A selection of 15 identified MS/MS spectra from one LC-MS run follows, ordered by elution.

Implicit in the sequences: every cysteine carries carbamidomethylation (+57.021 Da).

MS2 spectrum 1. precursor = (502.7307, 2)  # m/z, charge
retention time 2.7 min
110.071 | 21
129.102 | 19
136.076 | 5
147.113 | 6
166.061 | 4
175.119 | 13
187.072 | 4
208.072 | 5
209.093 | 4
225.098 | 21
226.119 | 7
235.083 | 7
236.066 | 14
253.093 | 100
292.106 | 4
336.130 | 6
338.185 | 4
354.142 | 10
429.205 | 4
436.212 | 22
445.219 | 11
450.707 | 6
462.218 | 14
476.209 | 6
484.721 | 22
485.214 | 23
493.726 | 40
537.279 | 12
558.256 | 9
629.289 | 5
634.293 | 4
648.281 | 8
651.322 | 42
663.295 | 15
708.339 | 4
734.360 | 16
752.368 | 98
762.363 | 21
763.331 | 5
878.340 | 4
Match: DHTNAQYR (confidence 0.99)
Theoretical neutral mass: 1003.4472 Da
Backbone bonds with an ion: 6 of 7
Ion assignments: Imm-H 110.071, Imm-Y 136.076, y1+ 175.119, a2+ 225.098, b2-H2O+ 235.083, b2+ 253.093, b3-H2O+ 336.130, y2+ 338.185, b3+ 354.142, y7-H2O++ 436.212, y7++ 445.219, prec-H2O++ 493.726, y4+ 537.279, y5-NH3+ 634.293, y5+ 651.322, y6-H2O+ 734.360, y6+ 752.368

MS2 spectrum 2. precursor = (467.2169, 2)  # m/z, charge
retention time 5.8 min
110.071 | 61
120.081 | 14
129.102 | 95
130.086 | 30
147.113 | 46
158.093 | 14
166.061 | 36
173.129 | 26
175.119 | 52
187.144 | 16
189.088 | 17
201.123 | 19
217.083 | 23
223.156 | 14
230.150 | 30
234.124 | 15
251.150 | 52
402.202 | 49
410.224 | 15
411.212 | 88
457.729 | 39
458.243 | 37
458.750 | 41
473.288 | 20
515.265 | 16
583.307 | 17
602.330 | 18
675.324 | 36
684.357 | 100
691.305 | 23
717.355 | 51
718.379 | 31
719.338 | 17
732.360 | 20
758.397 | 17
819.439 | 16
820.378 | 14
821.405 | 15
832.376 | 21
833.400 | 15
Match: TDDEAVQR (confidence 0.99)
Theoretical neutral mass: 932.4199 Da
Backbone bonds with an ion: 5 of 7
Source protein: Endoplasmin (hsp90b1, A0A2U9BVA6)
Ion assignments: y1-NH3+ 158.093, y1+ 175.119, a2+ 189.088, b2+ 217.083, y4+ 473.288, y5+ 602.330, y6+ 717.355, y7+ 832.376

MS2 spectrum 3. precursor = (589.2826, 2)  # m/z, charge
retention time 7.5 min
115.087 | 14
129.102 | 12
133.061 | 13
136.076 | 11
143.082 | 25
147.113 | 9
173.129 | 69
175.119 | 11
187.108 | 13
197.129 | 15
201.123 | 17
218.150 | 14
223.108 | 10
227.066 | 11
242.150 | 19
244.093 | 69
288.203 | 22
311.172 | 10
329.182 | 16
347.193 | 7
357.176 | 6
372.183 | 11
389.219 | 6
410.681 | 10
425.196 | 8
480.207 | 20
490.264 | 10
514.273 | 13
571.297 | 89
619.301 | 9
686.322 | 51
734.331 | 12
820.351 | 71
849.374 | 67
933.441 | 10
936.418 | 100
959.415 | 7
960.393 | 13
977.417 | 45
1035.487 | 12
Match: AAVSYDGPNQR (confidence 0.99)
Theoretical neutral mass: 1176.5523 Da
Backbone bonds with an ion: 7 of 10
Ion assignments: a2+ 115.087, Imm-Y 136.076, b2+ 143.082, y1+ 175.119, internal-VS 187.108, b3+ 242.150, b4-H2O+ 311.172, b4+ 329.182, y7++ 425.196, y4+ 514.273, y5+ 571.297, y6+ 686.322, y8+ 936.418, y9+ 1035.487
Likely also present: TVQDDESDLR (2+), giving b2+ 201.123, y2+ 288.203, y4+ 490.264, y5+ 619.301, y6+ 734.331, y8+ 977.417

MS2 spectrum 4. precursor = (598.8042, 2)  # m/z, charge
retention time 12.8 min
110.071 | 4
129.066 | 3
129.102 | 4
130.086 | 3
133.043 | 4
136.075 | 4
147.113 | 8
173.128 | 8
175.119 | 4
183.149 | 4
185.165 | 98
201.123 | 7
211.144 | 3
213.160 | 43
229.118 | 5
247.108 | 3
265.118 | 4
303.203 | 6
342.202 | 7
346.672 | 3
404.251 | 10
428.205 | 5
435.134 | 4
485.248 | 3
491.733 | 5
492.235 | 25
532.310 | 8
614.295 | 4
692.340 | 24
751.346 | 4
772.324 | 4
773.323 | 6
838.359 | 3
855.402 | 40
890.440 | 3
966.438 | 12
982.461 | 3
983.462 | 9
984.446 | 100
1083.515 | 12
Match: LVEYCQTGVK (confidence 0.99)
Theoretical neutral mass: 1195.5907 Da
Backbone bonds with an ion: 8 of 9
Ion assignments: y1-H2O+ 129.102, y1-NH3+ 130.086, Imm-C(cam) 133.043, Imm-Y 136.075, y1+ 147.113, a2+ 185.165, internal-VE-CO 201.123, b2+ 213.160, internal-VE 229.118, y3+ 303.203, b3+ 342.202, y6++ 346.672, y4+ 404.251, y7++ 428.205, y5+ 532.310, y6+ 692.340, y7+ 855.402, y8-H2O+ 966.438, y8+ 984.446, y9+ 1083.515

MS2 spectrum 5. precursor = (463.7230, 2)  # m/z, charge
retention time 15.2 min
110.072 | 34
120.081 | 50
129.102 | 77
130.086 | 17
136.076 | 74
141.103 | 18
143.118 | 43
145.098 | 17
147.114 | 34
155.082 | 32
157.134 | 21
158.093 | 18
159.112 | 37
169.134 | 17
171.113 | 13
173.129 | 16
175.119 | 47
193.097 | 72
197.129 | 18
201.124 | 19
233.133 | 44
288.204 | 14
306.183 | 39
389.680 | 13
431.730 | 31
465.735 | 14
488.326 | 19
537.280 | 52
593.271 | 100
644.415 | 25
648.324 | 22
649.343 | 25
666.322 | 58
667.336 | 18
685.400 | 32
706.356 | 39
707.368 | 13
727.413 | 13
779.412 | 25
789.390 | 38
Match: M[Oxidation]LEGFGTR (confidence 0.99)
Theoretical neutral mass: 925.4328 Da
Backbone bonds with an ion: 4 of 7
Ion assignments: Imm-F 120.081, y1-NH3+ 158.093, y1+ 175.119, b2-CH4SO+ 197.129, a2+ 233.133, y5+ 537.280, y6+ 666.322, y7+ 779.412

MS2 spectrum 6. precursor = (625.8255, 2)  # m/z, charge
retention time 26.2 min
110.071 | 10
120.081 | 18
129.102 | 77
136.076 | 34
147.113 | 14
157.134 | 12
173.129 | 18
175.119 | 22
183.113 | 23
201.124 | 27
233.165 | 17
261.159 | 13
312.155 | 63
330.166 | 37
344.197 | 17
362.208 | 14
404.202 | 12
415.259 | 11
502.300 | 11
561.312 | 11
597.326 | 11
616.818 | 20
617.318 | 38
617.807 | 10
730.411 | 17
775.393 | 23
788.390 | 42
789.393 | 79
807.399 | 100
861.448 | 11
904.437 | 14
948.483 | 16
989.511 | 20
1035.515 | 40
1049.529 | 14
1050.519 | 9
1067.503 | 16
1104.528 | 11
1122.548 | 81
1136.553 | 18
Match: KSSSMLDDVIR (confidence 0.99)
Theoretical neutral mass: 1249.6336 Da
Backbone bonds with an ion: 7 of 10
Ion assignments: y1+ 175.119, y4+ 502.300, prec-H2O++ 616.818, y6+ 730.411, y7+ 861.448, y8+ 948.483, y9+ 1035.515, y10-H2O+ 1104.528, y10+ 1122.548

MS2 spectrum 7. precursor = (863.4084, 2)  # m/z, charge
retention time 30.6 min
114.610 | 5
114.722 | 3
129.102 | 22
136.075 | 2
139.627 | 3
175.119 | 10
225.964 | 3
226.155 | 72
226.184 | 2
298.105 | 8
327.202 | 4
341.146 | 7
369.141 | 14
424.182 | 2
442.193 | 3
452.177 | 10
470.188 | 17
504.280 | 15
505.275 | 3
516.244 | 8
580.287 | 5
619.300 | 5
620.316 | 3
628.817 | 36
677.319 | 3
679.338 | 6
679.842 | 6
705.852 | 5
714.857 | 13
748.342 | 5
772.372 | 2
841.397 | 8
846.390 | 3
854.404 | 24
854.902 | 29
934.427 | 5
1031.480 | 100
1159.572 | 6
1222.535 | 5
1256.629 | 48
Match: [Gln->pyro-Glu]-QADATPKPWEDTVER (confidence 0.99)
Theoretical neutral mass: 1724.8006 Da
Backbone bonds with an ion: 11 of 14
Source protein: Apolipoprotein E (apoeb, A0A2U9AX96)
Ion assignments: y1+ 175.119, internal-PK 226.155, b3+ 298.105, internal-TPK 327.202, a4+ 341.146, b4+ 369.141, a5+ 442.193, b5-H2O+ 452.177, b5+ 470.188, y4+ 504.280, y8++ 516.244, y9++ 580.287, y5+ 619.300, y10++ 628.817, b7-H2O+ 677.319, y11++ 679.338, y11++ isotope 679.842, y12-H2O++ 705.852, y12++ 714.857, y6+ 748.342, y13++ 772.372, prec-H2O++ 854.404, prec-NH3++ 854.902, y7+ 934.427, y8+ 1031.480, y9+ 1159.572, b11+ 1222.535, y10+ 1256.629

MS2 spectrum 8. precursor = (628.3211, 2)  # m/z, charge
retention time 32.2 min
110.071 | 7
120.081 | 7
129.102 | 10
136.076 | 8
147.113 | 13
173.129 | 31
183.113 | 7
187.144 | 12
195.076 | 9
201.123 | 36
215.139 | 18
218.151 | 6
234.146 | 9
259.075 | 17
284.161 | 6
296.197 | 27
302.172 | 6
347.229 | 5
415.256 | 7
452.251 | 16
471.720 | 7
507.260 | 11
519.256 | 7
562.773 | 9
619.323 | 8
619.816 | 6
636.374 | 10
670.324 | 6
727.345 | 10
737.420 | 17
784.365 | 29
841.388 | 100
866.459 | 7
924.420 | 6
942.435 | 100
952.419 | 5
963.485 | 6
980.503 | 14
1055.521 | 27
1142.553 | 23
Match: LSLTGGGYCLSK (confidence 0.99)
Theoretical neutral mass: 1254.6278 Da
Backbone bonds with an ion: 11 of 11
Source protein: Putative retinol dehydrogenase 7-like (rdh1, A0A2U9CBD8)
Ion assignments: y1-H2O+ 129.102, Imm-Y 136.076, y1+ 147.113, a2+ 173.129, b2-H2O+ 183.113, internal-LT-CO 187.144, b2+ 201.123, internal-LT 215.139, y2+ 234.146, internal-SLT-H2O 284.161, b3-H2O+ 296.197, internal-SLT 302.172, y3+ 347.229, b4+ 415.256, y9++ 471.720, y4+ 507.260, y10-H2O++ 519.256, y11-H2O++ 562.773, y5+ 670.324, y6+ 727.345, y7+ 784.365, y8+ 841.388, y9-H2O+ 924.420, y9+ 942.435, y10+ 1055.521, y11+ 1142.553

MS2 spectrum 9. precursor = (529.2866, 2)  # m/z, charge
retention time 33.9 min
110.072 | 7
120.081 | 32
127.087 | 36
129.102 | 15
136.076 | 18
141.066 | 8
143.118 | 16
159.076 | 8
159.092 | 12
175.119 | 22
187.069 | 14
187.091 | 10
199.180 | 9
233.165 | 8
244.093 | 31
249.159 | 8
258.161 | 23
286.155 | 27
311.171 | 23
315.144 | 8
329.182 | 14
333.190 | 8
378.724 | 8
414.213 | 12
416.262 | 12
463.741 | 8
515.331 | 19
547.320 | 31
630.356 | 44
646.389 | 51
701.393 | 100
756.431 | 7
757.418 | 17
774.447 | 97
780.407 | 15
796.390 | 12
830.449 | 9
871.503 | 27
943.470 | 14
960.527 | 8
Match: ADGLADVLQR (confidence 0.99)
Theoretical neutral mass: 1056.5564 Da
Backbone bonds with an ion: 7 of 9
Source protein: K Homology domain-containing protein (LOC118313842, A0A8D3DH57)
Ion assignments: a2+ 159.076, y1+ 175.119, b2+ 187.069, b3+ 244.093, y3+ 416.262, y4+ 515.331, y5+ 630.356, y6+ 701.393, y8+ 871.503

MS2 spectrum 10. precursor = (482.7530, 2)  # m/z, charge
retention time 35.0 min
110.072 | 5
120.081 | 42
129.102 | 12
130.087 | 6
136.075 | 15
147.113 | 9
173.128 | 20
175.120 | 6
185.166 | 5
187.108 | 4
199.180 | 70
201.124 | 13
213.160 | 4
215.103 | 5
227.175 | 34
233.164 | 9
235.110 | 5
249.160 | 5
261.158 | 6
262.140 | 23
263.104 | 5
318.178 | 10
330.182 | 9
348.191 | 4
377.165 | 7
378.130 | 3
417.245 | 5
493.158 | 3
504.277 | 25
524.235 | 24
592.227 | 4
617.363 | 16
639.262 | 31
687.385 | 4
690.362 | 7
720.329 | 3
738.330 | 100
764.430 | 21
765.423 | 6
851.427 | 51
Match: ILVDFDDK (confidence 0.99)
Theoretical neutral mass: 963.4913 Da
Backbone bonds with an ion: 6 of 7
Ion assignments: Imm-F 120.081, y1-H2O+ 129.102, y1-NH3+ 130.087, y1+ 147.113, internal-LV-CO 185.166, internal-VD-CO 187.108, a2+ 199.180, internal-LV 213.160, internal-VD 215.103, b2+ 227.175, internal-DF-CO 235.110, y2+ 262.140, internal-DF 263.104, y3+ 377.165, internal-DFD 378.130, internal-DFDD 493.158, y4+ 524.235, y5+ 639.262, y6+ 738.330
Likely also present: LSFISVGNK (2+), giving b2+ 201.124, y2+ 261.158, y3+ 318.178, b3+ 348.191, y4+ 417.245, y5+ 504.277, y6+ 617.363, y7+ 764.430

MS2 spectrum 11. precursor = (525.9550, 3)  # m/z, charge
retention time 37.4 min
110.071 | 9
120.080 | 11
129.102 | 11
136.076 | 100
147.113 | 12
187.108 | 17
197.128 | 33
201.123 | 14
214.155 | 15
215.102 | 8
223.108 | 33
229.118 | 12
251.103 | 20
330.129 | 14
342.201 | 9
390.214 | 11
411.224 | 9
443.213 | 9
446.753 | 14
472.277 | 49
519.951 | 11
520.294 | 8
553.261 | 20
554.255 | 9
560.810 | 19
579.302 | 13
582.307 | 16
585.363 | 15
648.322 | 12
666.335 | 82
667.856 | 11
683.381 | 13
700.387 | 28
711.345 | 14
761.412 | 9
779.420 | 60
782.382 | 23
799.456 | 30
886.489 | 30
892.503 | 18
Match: QLDVDILISGHTHK (confidence 0.99)
Theoretical neutral mass: 1574.8417 Da
Backbone bonds with an ion: 7 of 13
Ion assignments: Imm-H 110.071, y1-H2O+ 129.102, y1+ 147.113, a2+ 214.155, internal-DVD 330.129, internal-DIL 342.201, y7++ 390.214, internal-LDVD 443.213, y8++ 446.753, prec-H2O+++ 519.951, b5-H2O+ 553.261, b5-NH3+ 554.255, y10++ 560.810, y5+ 579.302, y6-H2O+ 648.322, y6+ 666.335, y12++ 667.856, y7-H2O+ 761.412, y7+ 779.420, y8+ 892.503
Likely also present: YSVDIPLDK (2+), giving b2+ 251.103, y4+ 472.277, y5+ 585.363, y6+ 700.387, y7+ 799.456, y8+ 886.489

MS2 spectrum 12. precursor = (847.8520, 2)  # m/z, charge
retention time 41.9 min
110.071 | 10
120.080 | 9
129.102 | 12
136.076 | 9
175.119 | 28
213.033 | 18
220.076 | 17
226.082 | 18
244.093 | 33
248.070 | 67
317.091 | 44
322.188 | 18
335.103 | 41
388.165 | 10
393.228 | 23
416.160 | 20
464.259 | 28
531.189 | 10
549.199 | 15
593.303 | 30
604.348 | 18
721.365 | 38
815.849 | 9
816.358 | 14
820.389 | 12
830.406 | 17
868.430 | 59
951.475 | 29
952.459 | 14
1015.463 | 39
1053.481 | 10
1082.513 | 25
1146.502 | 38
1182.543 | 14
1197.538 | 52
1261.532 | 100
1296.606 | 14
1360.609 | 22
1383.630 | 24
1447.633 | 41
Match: SCSVDMM[Oxidation]FQEAAFR (confidence 0.99)
Theoretical neutral mass: 1693.6898 Da
Backbone bonds with an ion: 12 of 13
Ion assignments: Imm-F 120.080, y1+ 175.119, a2+ 220.076, b2+ 248.070, b3-H2O+ 317.091, y2+ 322.188, b3+ 335.103, y3+ 393.228, b4-H2O+ 416.160, y4+ 464.259, b5-H2O+ 531.189, b5+ 549.199, y5+ 593.303, y6+ 721.365, prec-CH4SO++ 815.849, prec-CH4SO++ isotope 816.358, y7+ 868.430, y8-CH4SO+ 951.475, y8+ 1015.463, y9-CH4SO+ 1082.513, y9+ 1146.502, y10-CH4SO+ 1197.538, y10+ 1261.532, y11-CH4SO+ 1296.606, y11+ 1360.609, y12-CH4SO+ 1383.630, y12+ 1447.633

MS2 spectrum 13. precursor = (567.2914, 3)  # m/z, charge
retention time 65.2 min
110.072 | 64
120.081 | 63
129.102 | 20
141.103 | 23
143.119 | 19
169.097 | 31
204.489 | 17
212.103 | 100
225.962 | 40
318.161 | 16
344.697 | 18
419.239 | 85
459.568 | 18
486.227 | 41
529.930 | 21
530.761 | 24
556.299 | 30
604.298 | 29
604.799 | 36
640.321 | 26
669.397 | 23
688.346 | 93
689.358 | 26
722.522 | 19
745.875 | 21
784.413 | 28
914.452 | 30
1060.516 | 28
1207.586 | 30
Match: IPNPAFFEDLHPFR (confidence 0.90)
Theoretical neutral mass: 1698.8518 Da
Backbone bonds with an ion: 6 of 13
Ion assignments: Imm-H 110.072, Imm-F 120.081, internal-PA-CO 141.103, internal-PA 169.097, internal-PN 212.103, y3+ 419.239, y8++ 530.761, y4+ 556.299, y9++ 604.298, y9++ isotope 604.799, y11++ 688.346, y6+ 784.413, y8+ 1060.516, y9+ 1207.586

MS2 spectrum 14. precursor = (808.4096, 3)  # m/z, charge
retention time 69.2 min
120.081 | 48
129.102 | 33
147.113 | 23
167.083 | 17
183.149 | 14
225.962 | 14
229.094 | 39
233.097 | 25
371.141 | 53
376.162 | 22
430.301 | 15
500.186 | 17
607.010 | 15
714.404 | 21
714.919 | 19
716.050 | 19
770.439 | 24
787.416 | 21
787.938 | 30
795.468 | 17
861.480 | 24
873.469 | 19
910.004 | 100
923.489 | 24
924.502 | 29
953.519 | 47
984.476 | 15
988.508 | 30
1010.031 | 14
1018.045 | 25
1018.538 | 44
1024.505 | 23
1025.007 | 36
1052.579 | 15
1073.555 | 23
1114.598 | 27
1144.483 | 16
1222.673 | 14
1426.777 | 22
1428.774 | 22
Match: EMQESPFFSLITDKPVQIADK (confidence 0.90)
Theoretical neutral mass: 2422.2090 Da
Backbone bonds with an ion: 9 of 20
Ion assignments: Imm-F 120.081, y1-H2O+ 129.102, y1+ 147.113, a2+ 233.097, b3-H2O+ 371.141, b4-H2O+ 500.186, y13++ 714.404, y7+ 770.439, y14++ 787.938, y15++ 861.480, y16++ 910.004, y17++ 953.519, y18++ 1018.045, y18++ isotope 1018.538, y19-NH3++ 1073.555, y10+ 1114.598
Likely also present: NNFSDTGNFGFGIQEHIDLGIK (3+), giving b2+ 229.094, b3+ 376.162, y4+ 430.301, y7+ 795.468, y9+ 1052.579, y11+ 1222.673

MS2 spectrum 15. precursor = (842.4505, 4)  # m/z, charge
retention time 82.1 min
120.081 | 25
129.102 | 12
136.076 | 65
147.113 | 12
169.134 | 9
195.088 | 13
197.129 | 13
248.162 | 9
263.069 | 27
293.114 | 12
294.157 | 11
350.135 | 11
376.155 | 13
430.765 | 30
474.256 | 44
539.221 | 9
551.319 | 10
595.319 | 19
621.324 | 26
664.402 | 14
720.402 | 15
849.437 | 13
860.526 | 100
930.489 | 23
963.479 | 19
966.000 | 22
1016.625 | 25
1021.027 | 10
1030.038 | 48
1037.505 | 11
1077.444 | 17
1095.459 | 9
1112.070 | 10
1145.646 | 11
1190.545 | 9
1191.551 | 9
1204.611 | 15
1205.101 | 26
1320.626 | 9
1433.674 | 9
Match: GHVSLTPTFAAVLAHIDEAQYEGVPVLFISGK (confidence 0.90)
Theoretical neutral mass: 3365.7660 Da
Backbone bonds with an ion: 13 of 31
Ion assignments: Imm-F 120.081, y1-H2O+ 129.102, Imm-Y 136.076, y1+ 147.113, internal-VP-CO 169.134, b2+ 195.088, internal-VP 197.129, internal-YE 293.114, b3+ 294.157, internal-YEG 350.135, y8++ 430.765, y5+ 551.319, b6+ 595.319, y6+ 664.402, y8+ 860.526, b18++ 930.489, b19++ 966.000, y10+ 1016.625, b20-H2O++ 1021.027, b20++ 1030.038, y11+ 1145.646, b23++ 1204.611

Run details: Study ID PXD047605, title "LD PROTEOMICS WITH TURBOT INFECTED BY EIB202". The sample analysed here came from Scophthalmus maximus. Liver homogenised in sucrose buffer, lipid droplets purified by ultracentrifugation and washing, proteins extracted; 4D label-free LC-MS/MS on Q Exactive HF. Conditions of this sample: material: liver lipid droplets; time: 48 hours post-injection; treatment: PBS injection (control). Proteins were proteolysed with trypsin. Data were collected with HCD fragmentation on Q Exactive HF.